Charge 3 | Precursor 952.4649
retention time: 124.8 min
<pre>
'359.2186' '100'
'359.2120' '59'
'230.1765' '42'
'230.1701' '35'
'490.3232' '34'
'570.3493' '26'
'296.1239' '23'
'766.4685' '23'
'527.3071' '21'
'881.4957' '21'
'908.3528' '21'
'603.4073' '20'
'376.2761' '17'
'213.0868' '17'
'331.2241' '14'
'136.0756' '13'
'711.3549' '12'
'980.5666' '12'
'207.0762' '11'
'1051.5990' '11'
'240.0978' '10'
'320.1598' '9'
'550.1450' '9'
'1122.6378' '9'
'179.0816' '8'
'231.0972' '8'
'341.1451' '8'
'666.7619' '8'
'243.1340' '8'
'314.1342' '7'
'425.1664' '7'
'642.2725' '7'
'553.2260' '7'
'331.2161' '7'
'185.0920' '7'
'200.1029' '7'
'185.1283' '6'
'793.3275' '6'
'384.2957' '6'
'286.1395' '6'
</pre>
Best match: [TMT6plex]-EPAC[Trioxidation]DDPDTEQAALAAVDYINK[TMT6plex], probable
Calculated monoisotopic mass: 2854.3584 Da
Precursor mass error: +5.1 ppm
Cleavages seen: 12 of 21
Protein: Alpha-2-HS-glycoprotein (AHSG, P12763)
Protein positions: 29-50
Peak assignments:
* 136.0756 = immonium Y
* 185.0920 = internal DP-CO
* 185.1283 = internal AL
* 200.1029 = internal QA
* 213.0868 = internal DP
* 230.1701 = cleaved tag
* 231.0972 = internal TE
* 286.1395 = internal AVD
* 296.1239 = internal PDT-H2O
* 314.1342 = internal PDT
* 331.2161 = a1
* 359.2120 = b1
* 376.2761 = y1
* 490.3232 = y2
* 527.3071 = b3
* 550.1450 = internal PAC[Trioxidation]DD
* 603.4073 = y3
* 642.2725 = internal PDTEQA
* 766.4685 = y4
* 793.3275 = b5
* 881.4957 = y5
* 908.3528 = b6
* 980.5666 = y6
* 1051.5990 = y7
* 1122.6378 = y8

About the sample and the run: Source organism: Homo sapiens. Recorded for this sample: run type: fraction series; material: cells; fraction: 1. Proteolysis was carried out with trypsin. Instrument: Q Exactive HF; fragmentation: HCD.